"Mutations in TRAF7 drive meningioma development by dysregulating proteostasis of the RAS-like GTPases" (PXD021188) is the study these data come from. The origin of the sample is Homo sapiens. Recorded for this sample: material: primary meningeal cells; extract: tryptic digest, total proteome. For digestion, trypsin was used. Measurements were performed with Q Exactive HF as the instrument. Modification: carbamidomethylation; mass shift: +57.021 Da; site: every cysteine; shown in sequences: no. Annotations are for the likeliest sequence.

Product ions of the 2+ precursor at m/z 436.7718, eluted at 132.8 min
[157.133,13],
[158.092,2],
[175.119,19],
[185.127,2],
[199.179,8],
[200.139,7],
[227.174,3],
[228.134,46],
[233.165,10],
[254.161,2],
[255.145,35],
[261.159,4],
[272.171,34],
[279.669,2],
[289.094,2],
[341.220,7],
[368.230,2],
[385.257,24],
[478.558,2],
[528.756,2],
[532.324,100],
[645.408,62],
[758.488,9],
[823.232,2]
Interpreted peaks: {"y1-NH3+": 158.092, "y1+": 175.119, "int. LL-CO": 199.179, "a3+": 200.139, "int. LL": 227.174, "b3+": 228.134, "int. LF-CO": 233.165, "y2-H2O+": 254.161, "y2-NH3+": 255.145, "int. LF": 261.159, "y2+": 272.171, "b4+": 341.220, "y4+": 532.324, "y5+": 645.408}
Putative peptide: GIGLLFPR [uncertain]; or GGILLFPR [outside chance]; or GIGLFLPR [outside chance]
Neutral mass: 871.529 Da